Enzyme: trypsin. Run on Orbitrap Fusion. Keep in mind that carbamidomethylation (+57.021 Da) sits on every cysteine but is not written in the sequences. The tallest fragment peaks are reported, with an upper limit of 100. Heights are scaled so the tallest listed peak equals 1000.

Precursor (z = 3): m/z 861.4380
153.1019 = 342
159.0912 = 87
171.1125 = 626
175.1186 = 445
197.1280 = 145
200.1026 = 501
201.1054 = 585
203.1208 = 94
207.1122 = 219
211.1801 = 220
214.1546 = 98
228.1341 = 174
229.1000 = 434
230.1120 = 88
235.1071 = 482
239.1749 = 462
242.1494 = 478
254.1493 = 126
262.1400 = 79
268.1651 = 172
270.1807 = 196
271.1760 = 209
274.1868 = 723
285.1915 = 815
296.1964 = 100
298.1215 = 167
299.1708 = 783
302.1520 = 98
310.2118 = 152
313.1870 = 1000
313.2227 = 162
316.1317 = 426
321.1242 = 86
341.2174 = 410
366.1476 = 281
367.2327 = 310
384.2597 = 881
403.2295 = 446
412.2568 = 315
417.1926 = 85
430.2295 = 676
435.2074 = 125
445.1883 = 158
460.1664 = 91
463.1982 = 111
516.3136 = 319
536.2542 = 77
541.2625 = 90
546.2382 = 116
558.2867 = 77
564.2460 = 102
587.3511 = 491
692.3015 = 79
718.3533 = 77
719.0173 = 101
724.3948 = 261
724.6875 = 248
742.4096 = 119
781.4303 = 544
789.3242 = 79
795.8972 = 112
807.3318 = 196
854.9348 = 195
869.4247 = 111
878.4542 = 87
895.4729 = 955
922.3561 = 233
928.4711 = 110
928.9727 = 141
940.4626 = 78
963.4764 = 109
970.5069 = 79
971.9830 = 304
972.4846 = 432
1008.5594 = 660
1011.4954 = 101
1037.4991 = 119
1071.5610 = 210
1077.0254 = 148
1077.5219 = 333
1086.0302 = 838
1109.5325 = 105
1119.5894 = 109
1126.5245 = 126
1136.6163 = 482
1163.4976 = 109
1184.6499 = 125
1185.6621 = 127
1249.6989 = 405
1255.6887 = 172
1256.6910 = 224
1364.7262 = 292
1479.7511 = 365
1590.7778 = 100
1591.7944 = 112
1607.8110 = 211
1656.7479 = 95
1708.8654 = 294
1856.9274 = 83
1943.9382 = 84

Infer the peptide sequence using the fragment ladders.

The precursor's neutral mass is 2581.292 Da, given m/z 861.4380 and charge 3+.

y series from the C-terminal end, starting value H2O + H+ (19.018):
y1 175.1186: +156.1008 = R
y2 274.1868: +99.0682 = V
y3 403.2295: +129.0427 = E
y4 516.3136: +113.0841 = L/I
y5 587.3511: +71.0375 = A
y7 781.4303: +194.0792 = a gap that could be G + H
y8 895.4729: +114.0426 = N
y9 1008.5594: +113.0865 = L/I
y10 1136.6163: +128.0569 = Q
y11 1249.6989: +113.0826 = L/I
y12 1364.7262: +115.0273 = D
y13 1479.7511: +115.0249 = D
y14 1607.8110: +128.0599 = Q
y15 1708.8654: +101.0544 = T
Mass difference, last y ion to MH+: 873.43 = a gap, not read here

We read the b series from the N-terminus, starting from a proton (1.007):
b2 171.1125: +170.1052 = a gap that could be A + V, or G + L/I
b3 242.1494: +71.0369 = A
b4 299.1708: +57.0214 = G
b5 412.2568: +113.0860 = L/I

The complement of y 1708.8654 lies 462.18 from b 412.2568: a gap, not read here

Together the steps give [170.1052 Da]AGL[462.18 Da]TQDDLQLN[194.0792 Da]ALEVR, with each open stretch written as its mass. Any L could be I.

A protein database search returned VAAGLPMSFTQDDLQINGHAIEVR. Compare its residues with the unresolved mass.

170.1052 = VA (calculated 170.106)
462.18 = PMSF (calculated 462.194)
194.0792 = GH (calculated 194.080)
The whole peptide comes to 2581.296 Da, against 2581.292 measured.

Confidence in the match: near certain
Peaks accounted for: 153.1019: b2-H2O, 171.1125: b2, 175.1186: y1, 200.1026: int AAG, 201.1054: int PM-CO, 214.1546: a3, 228.1341: int IN, 229.1000: int PM, 230.1120: int TQ, 242.1494: b3, 268.1651: int GLP, 271.1760: a4, 274.1868: y2, 298.1215: int PMS-H2O, 299.1708: b4, 313.1870: int AAGL, 316.1317: int PMS, 384.2597: a5, 403.2295: y3, 412.2568: b5, 460.1664: int TQDD, 463.1982: int PMSF, 516.3136: y4, 564.2460: int PMSFT, 587.3511: y5, 692.3015: int PMSFTQ, 781.4303: y7, 795.8972: y14-NH3(2+), 854.9348: y15(2+), 878.4542: y8-NH3, 895.4729: y8, 928.4711: y16(2+), 928.9727: y16(2+) iso1, 963.4764: y17-NH3(2+), 971.9830: y17(2+), 972.4846: y17(2+) iso1, 1008.5594: y9, 1037.4991: y18(2+), 1077.0254: y19-H2O(2+), 1077.5219: y19-NH3(2+), 1086.0302: y19(2+), 1119.5894: y10-NH3, 1136.6163: y10, 1249.6989: y11, 1364.7262: y12, 1479.7511: y13, 1590.7778: y14-NH3, 1591.7944: y14-NH3 iso1, 1607.8110: y14, 1708.8654: y15
Likely interfering peptide: YAMVALTDIALQPADK, 2+, precursor 860.45. Ions: 235.1071: b2, 262.1400: y2, 366.1476: b3, 430.2295: y4, 536.2542: b5, 558.2867: y5, 742.4096: y7, 1071.5610: y10, 1184.6499: y11, 1255.6887: y12